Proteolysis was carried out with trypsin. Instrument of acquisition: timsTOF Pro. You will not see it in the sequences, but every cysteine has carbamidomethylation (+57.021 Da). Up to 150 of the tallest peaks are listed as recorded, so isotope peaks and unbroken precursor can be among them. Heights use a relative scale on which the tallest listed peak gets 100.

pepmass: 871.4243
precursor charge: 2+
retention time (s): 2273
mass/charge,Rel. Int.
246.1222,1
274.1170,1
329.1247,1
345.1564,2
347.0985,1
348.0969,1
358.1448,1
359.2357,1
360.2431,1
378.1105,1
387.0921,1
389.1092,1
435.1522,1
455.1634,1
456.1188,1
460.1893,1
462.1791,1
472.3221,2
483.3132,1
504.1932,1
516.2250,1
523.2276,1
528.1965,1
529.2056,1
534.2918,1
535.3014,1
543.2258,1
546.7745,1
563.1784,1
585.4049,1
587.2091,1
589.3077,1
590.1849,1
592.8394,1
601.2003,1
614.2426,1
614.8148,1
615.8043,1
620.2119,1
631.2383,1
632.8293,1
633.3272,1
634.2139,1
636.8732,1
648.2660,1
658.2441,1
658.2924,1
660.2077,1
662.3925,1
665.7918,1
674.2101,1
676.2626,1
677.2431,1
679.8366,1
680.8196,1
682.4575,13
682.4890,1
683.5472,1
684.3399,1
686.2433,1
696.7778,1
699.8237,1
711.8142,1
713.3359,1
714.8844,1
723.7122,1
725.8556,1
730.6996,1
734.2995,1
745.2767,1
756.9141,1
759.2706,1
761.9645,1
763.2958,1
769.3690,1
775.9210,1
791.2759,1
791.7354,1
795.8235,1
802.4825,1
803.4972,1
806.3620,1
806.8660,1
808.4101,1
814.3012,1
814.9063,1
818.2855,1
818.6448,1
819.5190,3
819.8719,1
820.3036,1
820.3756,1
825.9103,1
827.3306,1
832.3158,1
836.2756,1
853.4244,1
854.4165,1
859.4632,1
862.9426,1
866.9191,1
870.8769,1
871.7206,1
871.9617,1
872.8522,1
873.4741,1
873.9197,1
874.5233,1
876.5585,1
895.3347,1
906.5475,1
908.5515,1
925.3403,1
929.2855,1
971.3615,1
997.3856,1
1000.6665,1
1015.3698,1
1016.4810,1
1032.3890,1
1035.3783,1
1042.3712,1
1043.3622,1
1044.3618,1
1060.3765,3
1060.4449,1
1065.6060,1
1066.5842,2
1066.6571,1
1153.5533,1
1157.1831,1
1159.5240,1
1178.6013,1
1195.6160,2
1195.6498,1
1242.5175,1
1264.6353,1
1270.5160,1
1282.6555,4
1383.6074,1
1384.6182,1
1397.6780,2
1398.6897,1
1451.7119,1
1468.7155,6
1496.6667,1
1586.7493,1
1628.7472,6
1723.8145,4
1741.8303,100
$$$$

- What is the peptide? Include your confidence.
  LCADSECSHPILIAR
Certainty: confident, 99%

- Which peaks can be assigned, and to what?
  359.2357 y3
472.3221 y4
585.4049 y5
682.4575 y6
819.5190 y7
906.5475 y8
1066.5842 y9
1195.6160 y10
1282.6555 y11
1397.6780 y12
1468.7155 y13
1628.7472 y14
274.1170 b2
345.1564 b3
460.1893 b4
676.2626 b6
1060.3765 b9
1270.5160 b11
1383.6074 b12
1496.6667 b13
802.4825 y7-NH3
1178.6013 y10-NH3
589.3077 y10-H2O++
1264.6353 y11-H2O
632.8293 y11-H2O++
725.8556 y13-H2O++
806.3620 y14-NH3++
529.2056 b5-H2O
658.2441 b6-H2O
818.2855 b7-H2O
1042.3712 b9-H2O
648.2660 a6
1032.3890 a9
1242.5175 a11
1741.8303 parent
347.0985 CAD internal
633.3272 y11-H2O++ isotope
1384.6182 b12 isotope
1398.6897 y12 isotope